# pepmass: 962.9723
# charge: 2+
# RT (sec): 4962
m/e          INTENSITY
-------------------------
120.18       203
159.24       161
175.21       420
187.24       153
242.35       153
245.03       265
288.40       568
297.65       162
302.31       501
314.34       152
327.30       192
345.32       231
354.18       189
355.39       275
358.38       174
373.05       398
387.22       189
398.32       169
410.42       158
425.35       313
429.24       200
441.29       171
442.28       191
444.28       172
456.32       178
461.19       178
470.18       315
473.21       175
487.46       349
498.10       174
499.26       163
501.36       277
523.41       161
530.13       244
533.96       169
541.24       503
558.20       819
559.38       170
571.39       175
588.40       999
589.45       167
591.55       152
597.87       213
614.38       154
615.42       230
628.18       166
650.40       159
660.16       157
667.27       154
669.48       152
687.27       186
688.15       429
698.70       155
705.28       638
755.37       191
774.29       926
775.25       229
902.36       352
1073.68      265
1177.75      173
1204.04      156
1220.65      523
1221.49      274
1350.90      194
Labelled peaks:
- 175.21: y1
- 288.40: y2
- 387.22: y3
- 501.36: y4
- 588.40: y5
- 774.29: y6
- 902.36: y8
- 1073.68: y9
- 1220.65: y10
- 245.03: b2
- 302.31: b3
- 373.05: b4
- 487.46: b5
- 558.20: b6
- 705.28: b7
- 669.48: b12++
- 571.39: y5-NH3
- 470.18: b5-NH3
- 541.24: b6-NH3
- 687.27: b7-H2O
- 688.15: b7-NH3
- 530.13: a6
- 120.18: imm(F)
- 159.24: imm(W)
- 559.38: b6 isotope
- 589.45: y5 isotope
- 775.25: y6 isotope
- 1221.49: y10 isotope
Best match: DEGANAFFK(carb)GAWSNVLR
Confidence: 0.90
Mods: carbamylation on K9; Formula: C86H125N25O26; Calculated monoisotopic mass: 1923.9228 Da; Precursor mass error: +3.8 ppm; Explained intensity: 62%; Cleavages seen: 14 of 16; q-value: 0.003; Neutral mass: 1923.930 Da; Order not fixed by the main ion series: D1-E2, G10-A11

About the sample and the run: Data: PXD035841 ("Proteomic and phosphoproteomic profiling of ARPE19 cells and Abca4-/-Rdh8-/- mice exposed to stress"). Species in the dataset: Homo sapiens and Mus musculus. Recorded for this sample: genotype: Abca4-/-Rdh8-/- double knockout; material: retina. Peptides were produced with trypsin as the protease. The fragmentation method was HCD, and the measurements were made on Orbitrap Fusion Lumos. Expect fragment mass errors of up to 0.5 m/z.